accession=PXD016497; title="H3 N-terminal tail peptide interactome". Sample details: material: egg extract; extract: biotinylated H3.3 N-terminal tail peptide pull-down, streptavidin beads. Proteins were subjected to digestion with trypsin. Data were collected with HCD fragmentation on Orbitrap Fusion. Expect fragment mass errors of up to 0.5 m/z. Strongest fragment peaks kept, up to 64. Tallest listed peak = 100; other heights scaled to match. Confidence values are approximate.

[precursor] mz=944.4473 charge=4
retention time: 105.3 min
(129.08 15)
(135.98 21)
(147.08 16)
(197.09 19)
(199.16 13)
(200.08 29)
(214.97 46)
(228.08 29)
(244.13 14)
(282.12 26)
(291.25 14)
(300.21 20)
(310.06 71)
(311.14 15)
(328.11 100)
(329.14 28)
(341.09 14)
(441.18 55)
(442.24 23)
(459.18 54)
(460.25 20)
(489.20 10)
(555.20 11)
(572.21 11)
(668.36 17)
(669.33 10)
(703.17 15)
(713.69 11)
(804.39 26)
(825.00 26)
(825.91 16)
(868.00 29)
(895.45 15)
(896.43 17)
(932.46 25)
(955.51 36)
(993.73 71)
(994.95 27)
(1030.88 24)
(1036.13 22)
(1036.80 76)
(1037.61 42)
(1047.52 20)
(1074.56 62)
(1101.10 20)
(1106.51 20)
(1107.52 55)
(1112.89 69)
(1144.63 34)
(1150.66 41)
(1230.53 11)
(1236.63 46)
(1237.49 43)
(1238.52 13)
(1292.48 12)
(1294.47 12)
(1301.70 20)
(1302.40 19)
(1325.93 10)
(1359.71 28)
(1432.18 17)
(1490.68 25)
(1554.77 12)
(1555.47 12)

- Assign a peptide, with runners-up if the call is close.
  [+42.0106]-ATLLNLEDFDEPETRPDTSYYNTDKTMLPAGSK
Certainty: firm, 99%

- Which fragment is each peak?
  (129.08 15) [y1-H2O]
(135.98 21) [Imm-Y]
(147.08 16) [y1]
(197.09 19) [b2-H2O]
(199.16 13) [none]
(200.08 29) [none]
(214.97 46) [b2]
(228.08 29) [none]
(244.13 14) [none]
(282.12 26) [none]
(291.25 14) [y3]
(300.21 20) [a3]
(310.06 71) [b3-H2O]
(311.14 15) [none]
(328.11 100) [b3]
(329.14 28) [none]
(341.09 14) [none]
(441.18 55) [b4]
(442.24 23) [none]
(459.18 54) [y5]
(460.25 20) [y5 13C]
(489.20 10) [none]
(555.20 11) [b5]
(572.21 11) [y6]
(668.36 17) [b6]
(669.33 10) [none]
(703.17 15) [y7]
(713.69 11) [none]
(804.39 26) [y8]
(825.00 26) [y22(3+)]
(825.91 16) [none]
(868.00 29) [y23(3+)]
(895.45 15) [b8-NH3]
(896.43 17) [none]
(932.46 25) [y9]
(955.51 36) [y25(3+)]
(993.73 71) [y26(3+)]
(994.95 27) [none]
(1030.88 24) [none]
(1036.13 22) [none]
(1036.80 76) [y27(3+)]
(1037.61 42) [none]
(1047.52 20) [y10]
(1074.56 62) [y28(3+)]
(1101.10 20) [none]
(1106.51 20) [none]
(1107.52 55) [none]
(1112.89 69) [none]
(1144.63 34) [none]
(1150.66 41) [none]
(1230.53 11) [none]
(1236.63 46) [y22(2+)]
(1237.49 43) [none]
(1238.52 13) [none]
(1292.48 12) [none]
(1294.47 12) [none]
(1301.70 20) [none]
(1302.40 19) [none]
(1325.93 10) [none]
(1359.71 28) [none]
(1432.18 17) [y25(2+)]
(1490.68 25) [none]
(1554.77 12) [none]
(1555.47 12) [none]

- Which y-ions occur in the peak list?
  y1, y3, y5, y6, y7, y8, y9, y10, y22, y23, y25, y26, y27 and y28.